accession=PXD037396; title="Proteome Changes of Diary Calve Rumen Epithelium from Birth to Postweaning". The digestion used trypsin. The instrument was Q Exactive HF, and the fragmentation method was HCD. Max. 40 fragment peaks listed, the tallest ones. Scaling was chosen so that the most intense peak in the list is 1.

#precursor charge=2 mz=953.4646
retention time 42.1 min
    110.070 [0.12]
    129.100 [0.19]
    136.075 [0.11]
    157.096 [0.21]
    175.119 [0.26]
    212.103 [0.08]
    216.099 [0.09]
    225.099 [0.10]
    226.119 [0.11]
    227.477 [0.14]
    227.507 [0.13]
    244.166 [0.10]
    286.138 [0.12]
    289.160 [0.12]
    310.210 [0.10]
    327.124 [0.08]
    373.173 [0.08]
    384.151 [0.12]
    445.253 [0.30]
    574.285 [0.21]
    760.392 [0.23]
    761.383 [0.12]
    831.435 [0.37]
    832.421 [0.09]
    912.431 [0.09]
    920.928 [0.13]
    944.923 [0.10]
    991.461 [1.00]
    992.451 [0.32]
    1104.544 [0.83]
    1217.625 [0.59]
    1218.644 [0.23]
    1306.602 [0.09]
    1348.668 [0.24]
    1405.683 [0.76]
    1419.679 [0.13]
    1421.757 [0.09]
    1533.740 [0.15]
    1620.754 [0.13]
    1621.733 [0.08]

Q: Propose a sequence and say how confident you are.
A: GVESQGMLLC[Carbamidomethyl]ASVEGVNR (firm, 99%)

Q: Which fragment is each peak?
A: y9 at 991.461; y10 at 1104.544; y13 at 1405.683; y11 at 1217.625; y8 at 831.435; y4 at 445.253; y1 at 175.119; y12 at 1348.668; y7 at 760.392; b2 at 157.096; y5 at 574.285; a2 at 129.100; y14 at 1533.740; y15 at 1620.754; b3 at 286.138; y2 at 289.160; b4 at 373.173